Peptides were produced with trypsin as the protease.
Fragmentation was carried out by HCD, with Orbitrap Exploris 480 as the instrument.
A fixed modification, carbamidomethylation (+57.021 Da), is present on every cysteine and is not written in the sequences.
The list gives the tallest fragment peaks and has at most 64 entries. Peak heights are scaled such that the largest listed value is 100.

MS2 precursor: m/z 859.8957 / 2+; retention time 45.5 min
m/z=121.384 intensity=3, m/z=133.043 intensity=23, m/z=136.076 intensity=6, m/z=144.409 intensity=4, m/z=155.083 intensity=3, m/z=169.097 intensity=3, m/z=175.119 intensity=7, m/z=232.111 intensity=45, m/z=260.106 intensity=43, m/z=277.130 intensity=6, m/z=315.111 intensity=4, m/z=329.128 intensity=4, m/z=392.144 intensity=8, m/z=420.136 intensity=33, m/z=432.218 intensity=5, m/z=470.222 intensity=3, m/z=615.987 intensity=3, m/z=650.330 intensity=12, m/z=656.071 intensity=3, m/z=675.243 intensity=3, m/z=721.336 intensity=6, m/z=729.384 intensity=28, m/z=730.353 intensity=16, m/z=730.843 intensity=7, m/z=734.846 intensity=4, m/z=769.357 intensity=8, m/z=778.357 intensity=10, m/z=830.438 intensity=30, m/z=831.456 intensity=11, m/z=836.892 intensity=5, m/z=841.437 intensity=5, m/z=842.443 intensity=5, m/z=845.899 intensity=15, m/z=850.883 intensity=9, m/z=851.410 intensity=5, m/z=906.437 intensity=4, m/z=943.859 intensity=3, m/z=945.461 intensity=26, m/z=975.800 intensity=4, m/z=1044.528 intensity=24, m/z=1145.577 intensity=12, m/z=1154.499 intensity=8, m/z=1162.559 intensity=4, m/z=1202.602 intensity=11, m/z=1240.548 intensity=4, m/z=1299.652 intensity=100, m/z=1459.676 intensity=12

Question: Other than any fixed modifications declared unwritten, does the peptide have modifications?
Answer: Negative.

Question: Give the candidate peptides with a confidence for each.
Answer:
  CVCPGTVDTPSLQER 99%

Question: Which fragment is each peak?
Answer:
ion	m/z
a1	133.043
PG internal	155.083
y1	175.119
a2	232.111
b2	260.106
CPG internal	315.111
a3	392.144
b3	420.136
y3	432.218
PGTVD internal	470.222
y12++	650.330
y13-H2O++	721.336
y6	729.384
y13++	730.353
y7	830.438
p-H2O++	850.883
y8	945.461
y9	1044.528
y10	1145.577
y11	1202.602
y12	1299.652
y13	1459.676

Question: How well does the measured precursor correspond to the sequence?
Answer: Expected m/z 859.8955; deviation +0.3 ppm.

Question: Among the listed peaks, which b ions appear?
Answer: b2 and b3.